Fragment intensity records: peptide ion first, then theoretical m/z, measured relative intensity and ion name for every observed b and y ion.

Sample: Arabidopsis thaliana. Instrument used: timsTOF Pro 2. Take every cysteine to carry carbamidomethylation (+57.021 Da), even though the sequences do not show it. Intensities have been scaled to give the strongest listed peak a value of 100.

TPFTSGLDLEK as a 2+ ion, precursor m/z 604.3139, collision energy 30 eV
346.1761, 100 = b3
389.2395, 70 = y3
447.2238, 36 = b4
617.3505, 47 = y5
674.3719, 51 = y6
761.4039, 70 = y7
819.3883, 52 = b8
862.4517, 56 = y8
932.4724, 70 = b9
1009.5201, 42 = y9
1061.5150, 46 = b10
1106.5729, 7 = y10

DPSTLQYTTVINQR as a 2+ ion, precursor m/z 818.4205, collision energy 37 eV
401.1667, 98 = b4
417.2205, 94 = y3
514.2507, 62 = b5
530.3045, 46 = y4
629.3729, 46 = y5
642.3093, 100 = b6
730.4206, 98 = y6
805.3727, 70 = b7
831.4683, 59 = y7
994.5316, 50 = y8
1106.5364, 42 = b10
1122.5902, 60 = y9
1235.6743, 46 = y10
1336.7219, 71 = y11
1423.7540, 40 = y12

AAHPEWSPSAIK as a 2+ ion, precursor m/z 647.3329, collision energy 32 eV
280.1404, 100 = b3
418.2660, 100 = y4
506.2358, 64 = b5
515.3188, 61 = y5
602.3508, 56 = y6
692.3151, 28 = b6
779.3471, 33 = b7
788.4301, 23 = y7
917.4727, 66 = y8
1014.5255, 86 = y9
1034.4690, 22 = b10
1147.5531, 66 = b11

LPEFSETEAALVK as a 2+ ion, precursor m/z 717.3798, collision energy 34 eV
574.2871, 6 = b5
630.3821, 25 = y6
703.3297, 42 = b6
933.4200, 62 = b8
947.5044, 21 = y9
1094.5729, 51 = y10
1223.6154, 100 = y11

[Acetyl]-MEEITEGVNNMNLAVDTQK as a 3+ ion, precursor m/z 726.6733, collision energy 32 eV
432.1435, 24 = b3
491.2460, 31 = y4
545.2276, 100 = b4
590.3144, 20 = y5
661.3516, 47 = y6
774.4356, 21 = y7
775.3179, 22 = b6
888.4785, 33 = y8
931.4077, 38 = b8
938.4595, 19 = y17++
1019.5190, 17 = y9
1133.5619, 20 = y10
1247.6049, 25 = y11

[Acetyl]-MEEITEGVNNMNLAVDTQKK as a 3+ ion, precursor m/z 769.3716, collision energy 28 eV
303.1009, 51 = b2
403.2664, 24 = y3
432.1435, 36 = b3
504.3140, 31 = y4
545.2276, 38 = b4
619.3409, 37 = y5
646.2753, 23 = b5
688.3536, 52 = y12++
718.4094, 38 = y6
737.8878, 40 = y13++
766.3985, 44 = y14++
789.4465, 41 = y7
830.9198, 45 = y15++
881.4436, 44 = y16++
931.4077, 47 = b8
937.9857, 100 = y17++
1002.5070, 60 = y18++

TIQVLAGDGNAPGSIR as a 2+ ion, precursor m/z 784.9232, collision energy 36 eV
343.1976, 100 = b3
442.2660, 70 = b4
529.3093, 45 = y5
600.3464, 68 = y6
626.3872, 53 = b6
683.4086, 48 = b7
771.4108, 48 = y8
798.4356, 38 = b8
886.4377, 68 = y9
943.4592, 71 = y10
1014.4963, 67 = y11
1127.5803, 38 = y12
1226.6488, 31 = y13
1354.7074, 44 = y14

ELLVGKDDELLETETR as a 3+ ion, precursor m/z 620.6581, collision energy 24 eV
374.6954, 100 = y6++
455.2864, 98 = b4
506.2569, 57 = y4
635.2995, 30 = y5
703.3439, 82 = y12++
748.3835, 40 = y6
752.8781, 58 = y13++
809.4202, 58 = y14++
999.4993, 43 = b9
1225.6675, 33 = b11

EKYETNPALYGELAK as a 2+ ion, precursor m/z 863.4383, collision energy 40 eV
421.2082, 100 = b3
460.2766, 93 = y4
517.2980, 79 = y5
550.2507, 99 = b4
793.4454, 42 = y7
933.4312, 66 = b8
961.5353, 63 = y9
1046.5153, 51 = b9
1075.5782, 51 = y10
1176.6260, 92 = y11
1266.6001, 50 = b11
1305.6685, 44 = y12
1468.7318, 90 = y13
1508.7268, 17 = b13

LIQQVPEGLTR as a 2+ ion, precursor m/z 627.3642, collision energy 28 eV
483.2926, 41 = b4
582.3610, 28 = b5
672.3675, 100 = y6
771.4359, 37 = y7
899.4945, 24 = y8
1027.5531, 17 = y9

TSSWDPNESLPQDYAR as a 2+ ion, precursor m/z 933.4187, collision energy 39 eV
524.2463, 58 = y4
577.2253, 78 = b5
652.3049, 100 = y5
749.3577, 67 = y6
862.4418, 41 = y7
917.3635, 49 = b8
1289.6121, 85 = y11

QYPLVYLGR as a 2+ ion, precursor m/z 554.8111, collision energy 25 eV
508.2878, 100 = y4
607.3562, 46 = y5
720.4403, 76 = y6
817.4930, 27 = y7
980.5564, 56 = y8

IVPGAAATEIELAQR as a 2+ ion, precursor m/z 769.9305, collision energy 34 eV
616.3413, 16 = y5
729.4254, 63 = y6
810.4356, 53 = b9
858.4680, 62 = y7
959.5156, 40 = y8
1030.5527, 32 = y9
1101.5898, 53 = y10
1172.6270, 21 = y11
1229.6484, 50 = y12
1326.7012, 100 = y13

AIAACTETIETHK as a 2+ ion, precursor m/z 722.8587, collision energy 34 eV
327.2027, 57 = b4
487.2333, 57 = b5
514.2620, 100 = y4
717.3236, 78 = b7
728.3937, 41 = y6
857.4363, 81 = y7
958.4840, 95 = y8
1118.5146, 12 = y9
1189.5518, 59 = y10